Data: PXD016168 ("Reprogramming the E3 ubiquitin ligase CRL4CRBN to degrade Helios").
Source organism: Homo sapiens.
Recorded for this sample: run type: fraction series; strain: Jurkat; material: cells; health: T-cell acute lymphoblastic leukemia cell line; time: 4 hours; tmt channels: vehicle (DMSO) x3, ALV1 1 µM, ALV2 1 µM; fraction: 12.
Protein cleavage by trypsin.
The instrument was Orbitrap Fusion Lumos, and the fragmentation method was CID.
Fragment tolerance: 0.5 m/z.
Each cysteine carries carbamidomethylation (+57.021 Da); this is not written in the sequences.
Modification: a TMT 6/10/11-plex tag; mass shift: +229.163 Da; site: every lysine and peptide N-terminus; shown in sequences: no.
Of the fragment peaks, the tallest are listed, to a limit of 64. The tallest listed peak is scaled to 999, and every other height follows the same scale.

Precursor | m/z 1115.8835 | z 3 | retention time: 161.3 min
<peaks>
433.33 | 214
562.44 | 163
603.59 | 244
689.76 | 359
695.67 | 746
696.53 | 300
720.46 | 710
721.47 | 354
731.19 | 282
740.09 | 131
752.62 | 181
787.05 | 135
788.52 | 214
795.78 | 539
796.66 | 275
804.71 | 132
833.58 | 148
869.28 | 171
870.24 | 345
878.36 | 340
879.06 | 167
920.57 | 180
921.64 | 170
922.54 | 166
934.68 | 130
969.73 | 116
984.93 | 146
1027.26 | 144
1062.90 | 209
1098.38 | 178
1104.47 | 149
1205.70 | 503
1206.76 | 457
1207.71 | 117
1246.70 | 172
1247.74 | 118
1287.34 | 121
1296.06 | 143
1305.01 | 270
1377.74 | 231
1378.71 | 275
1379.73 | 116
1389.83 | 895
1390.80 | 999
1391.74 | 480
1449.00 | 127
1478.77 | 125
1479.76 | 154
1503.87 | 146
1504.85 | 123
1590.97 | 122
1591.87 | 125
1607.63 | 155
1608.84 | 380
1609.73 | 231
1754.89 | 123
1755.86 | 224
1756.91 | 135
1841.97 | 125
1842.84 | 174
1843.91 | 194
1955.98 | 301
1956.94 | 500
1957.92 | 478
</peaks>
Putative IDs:
1. LWTSASDQQMTEFSNPSPSTSISAEGK as its M+1 isotope: 75%
Observed mass: 3344.629 Da (M+1 peak)
Peaks accounted for: 1389.83 -> y12; 695.67 -> y12++; 720.46 -> y5; 795.78 -> y14++; 1205.70 -> y10; 1206.76 -> y10 isotope; 721.47 -> y5 isotope; 878.36 -> b13++; 1955.98 -> b15; 603.59 -> y10++; 1377.74 -> b10; 433.33 -> y2; 788.52 -> b5; 752.62 -> y13++; 920.57 -> y7; 1842.84 -> b14 isotope; 1246.70 -> b9; 562.44 -> y3; 833.58 -> y6; 984.93 -> y17++; 1503.87 -> y13; 1027.26 -> b16++; 787.05 -> y14-H2O++; 740.09 -> b11++; 1841.97 -> b14; 1478.77 -> b11; 1591.87 -> y14 isotope; 1504.85 -> y13 isotope; 1754.89 -> b13; 1590.97 -> y14; 1247.74 -> b9 isotope; 969.73 -> b15-H2O++